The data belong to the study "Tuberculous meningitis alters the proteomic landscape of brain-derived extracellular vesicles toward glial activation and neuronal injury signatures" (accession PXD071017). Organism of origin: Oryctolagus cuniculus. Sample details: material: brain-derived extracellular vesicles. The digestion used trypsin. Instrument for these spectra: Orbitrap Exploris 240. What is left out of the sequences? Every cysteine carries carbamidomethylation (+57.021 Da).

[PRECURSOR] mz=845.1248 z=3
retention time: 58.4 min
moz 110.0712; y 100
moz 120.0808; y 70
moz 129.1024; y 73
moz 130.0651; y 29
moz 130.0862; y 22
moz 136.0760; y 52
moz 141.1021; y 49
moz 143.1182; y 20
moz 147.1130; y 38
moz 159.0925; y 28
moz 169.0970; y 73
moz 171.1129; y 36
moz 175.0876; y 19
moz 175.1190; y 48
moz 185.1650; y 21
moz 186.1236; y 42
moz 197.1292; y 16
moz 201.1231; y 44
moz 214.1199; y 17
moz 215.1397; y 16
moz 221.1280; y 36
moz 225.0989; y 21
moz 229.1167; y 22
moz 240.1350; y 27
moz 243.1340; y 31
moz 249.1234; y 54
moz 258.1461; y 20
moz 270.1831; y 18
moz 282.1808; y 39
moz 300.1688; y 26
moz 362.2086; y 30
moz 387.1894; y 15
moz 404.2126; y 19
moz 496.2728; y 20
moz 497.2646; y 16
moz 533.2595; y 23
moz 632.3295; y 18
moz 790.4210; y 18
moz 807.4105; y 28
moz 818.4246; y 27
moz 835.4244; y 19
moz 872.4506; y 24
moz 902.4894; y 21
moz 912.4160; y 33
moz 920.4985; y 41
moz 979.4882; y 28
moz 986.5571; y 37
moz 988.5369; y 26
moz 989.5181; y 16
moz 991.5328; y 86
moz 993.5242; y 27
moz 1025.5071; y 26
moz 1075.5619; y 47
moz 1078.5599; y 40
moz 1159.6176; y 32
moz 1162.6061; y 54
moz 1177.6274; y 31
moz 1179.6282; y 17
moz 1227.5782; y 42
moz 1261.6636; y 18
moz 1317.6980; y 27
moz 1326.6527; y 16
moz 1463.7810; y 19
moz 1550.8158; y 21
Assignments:
y1 147.1130
y3 404.2126
y4 533.2595
y5 632.3295
y7 818.4246
y9 988.5369
y10 1075.5619
y11 1162.6061
y12 1261.6636
b2 171.1129
b8 807.4105
b9 920.4985
b10 991.5328
b10++ 496.2728
b12 1159.6176
y1-H2O 129.1024
y1-NH3 130.0862
y2-H2O 258.1461
y3-NH3 387.1894
b9-H2O 902.4894
a2 143.1182
internal APA 240.1350
internal IAP 282.1808
immonium H 110.0712
Call: AVGHINNTIAPALVSSGLSVVEQEK
Estimated confidence: very strong
Modified residues: none; Elemental formula: C110H185N31O37; Error: -0.9 ppm; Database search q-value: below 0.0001; Observed mass: 2532.353 Da; Order not fixed by the main ion series: A1-V2, G3-T8, P11-A12, G17-L18, S19-V20, Q23-E24